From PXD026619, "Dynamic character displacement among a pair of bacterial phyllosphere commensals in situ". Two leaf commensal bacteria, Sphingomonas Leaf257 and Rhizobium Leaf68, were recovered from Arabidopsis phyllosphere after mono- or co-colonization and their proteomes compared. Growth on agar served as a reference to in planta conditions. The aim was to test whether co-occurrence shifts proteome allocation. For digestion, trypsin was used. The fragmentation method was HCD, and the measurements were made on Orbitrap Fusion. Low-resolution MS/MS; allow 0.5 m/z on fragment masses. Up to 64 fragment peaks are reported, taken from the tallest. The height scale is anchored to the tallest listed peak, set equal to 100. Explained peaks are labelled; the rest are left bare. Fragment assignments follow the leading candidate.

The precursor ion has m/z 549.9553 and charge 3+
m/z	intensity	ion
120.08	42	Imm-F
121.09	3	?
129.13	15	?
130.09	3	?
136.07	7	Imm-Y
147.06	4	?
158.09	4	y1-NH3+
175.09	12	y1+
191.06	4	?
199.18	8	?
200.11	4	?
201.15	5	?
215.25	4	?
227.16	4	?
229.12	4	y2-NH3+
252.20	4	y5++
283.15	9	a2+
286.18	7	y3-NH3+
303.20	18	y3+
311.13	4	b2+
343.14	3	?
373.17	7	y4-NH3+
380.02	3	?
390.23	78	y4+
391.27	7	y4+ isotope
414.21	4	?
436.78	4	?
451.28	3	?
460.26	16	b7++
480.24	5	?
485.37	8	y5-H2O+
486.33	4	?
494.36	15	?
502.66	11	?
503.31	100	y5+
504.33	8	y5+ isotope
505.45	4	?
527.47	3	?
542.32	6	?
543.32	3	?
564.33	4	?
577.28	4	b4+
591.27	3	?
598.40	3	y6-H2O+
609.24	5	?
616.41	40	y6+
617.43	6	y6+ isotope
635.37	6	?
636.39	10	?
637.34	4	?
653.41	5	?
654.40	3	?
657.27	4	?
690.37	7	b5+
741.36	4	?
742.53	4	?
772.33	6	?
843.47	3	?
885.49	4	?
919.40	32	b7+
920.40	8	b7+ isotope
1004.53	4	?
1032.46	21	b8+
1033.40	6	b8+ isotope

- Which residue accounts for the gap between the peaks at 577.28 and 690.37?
  A residue mass of 113.08, that of leucine or isoleucine (L/I), matches the observed gap of 113.09.

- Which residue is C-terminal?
  Arginine, written R.

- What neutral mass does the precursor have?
  1646.844 Da = 3 × (m/z − 1.00728).

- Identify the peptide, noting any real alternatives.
  FYEHLNDLLLSGAR
Estimated confidence: very high

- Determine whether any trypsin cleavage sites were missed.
  No site was missed.

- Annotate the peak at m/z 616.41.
  Peak m/z 616.41 -> y6+: the last 6 residues (LLSGAR), charge 1+.

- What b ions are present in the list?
  b2, b4, b5, b7 and b8.

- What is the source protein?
  6,7-dimethyl-8-ribityllumazine synthase (ribH, A0ABU5LR27, Sphingomonas sanguinis), residues 11 to 24.